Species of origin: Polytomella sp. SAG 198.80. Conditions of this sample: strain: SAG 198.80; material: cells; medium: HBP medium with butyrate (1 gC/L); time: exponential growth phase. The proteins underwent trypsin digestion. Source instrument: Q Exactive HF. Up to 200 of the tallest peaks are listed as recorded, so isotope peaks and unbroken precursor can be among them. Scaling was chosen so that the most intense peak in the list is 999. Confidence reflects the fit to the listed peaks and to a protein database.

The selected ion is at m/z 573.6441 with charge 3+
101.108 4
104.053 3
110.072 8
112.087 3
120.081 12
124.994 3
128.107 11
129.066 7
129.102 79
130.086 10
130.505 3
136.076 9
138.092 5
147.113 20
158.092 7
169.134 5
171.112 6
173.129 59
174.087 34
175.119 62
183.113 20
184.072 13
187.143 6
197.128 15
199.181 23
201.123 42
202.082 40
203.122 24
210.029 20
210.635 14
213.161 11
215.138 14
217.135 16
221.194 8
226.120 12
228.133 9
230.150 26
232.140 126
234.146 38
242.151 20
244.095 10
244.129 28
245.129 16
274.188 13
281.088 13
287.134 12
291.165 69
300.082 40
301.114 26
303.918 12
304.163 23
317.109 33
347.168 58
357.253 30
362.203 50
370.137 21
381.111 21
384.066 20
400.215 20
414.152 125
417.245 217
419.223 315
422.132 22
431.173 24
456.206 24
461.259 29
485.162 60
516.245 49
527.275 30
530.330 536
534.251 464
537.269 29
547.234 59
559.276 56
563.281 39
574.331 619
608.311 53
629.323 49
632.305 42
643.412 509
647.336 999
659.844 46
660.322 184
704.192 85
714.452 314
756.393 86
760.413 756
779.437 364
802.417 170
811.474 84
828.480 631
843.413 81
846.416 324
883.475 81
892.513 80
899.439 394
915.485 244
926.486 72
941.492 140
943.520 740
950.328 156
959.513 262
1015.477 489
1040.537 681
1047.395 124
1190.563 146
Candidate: VTVTKDDSIILDGAGSK, very high, 99%
Modifications: none
Formula: C73H127N19O28
Monoisotopic mass: 1717.9098 Da
Precursor error: +0.4 ppm
Matched intensity: 37%
Backbone bonds with an ion: 11 of 16
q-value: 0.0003
Protein: Uncharacterized protein (PPAR00522_LOCUS16354, A0A7S0V829)
Measured neutral mass: 1717.910 Da
Order not fixed by the main ion series: V1-T2, V3-T4, K5-S8
Labelled peaks:
647.336: y_7
760.413: y_8
943.520: y_10-NH3
534.251: y_6
846.416: b_8
419.223: y_5
959.513: b_9
941.492: b_9-H2O
129.102: y_1-H2O
291.165: y_3
173.129: a_2
362.203: y_4
516.245: y_6-H2O
629.323: y_7-H2O
659.844: y_13++
201.123: b_2
234.146: y_2
301.114: internal DGAG
431.173: internal DDSI
183.113: b_2-H2O
147.113: y_1
130.086: y_1-NH3
101.108: immonium K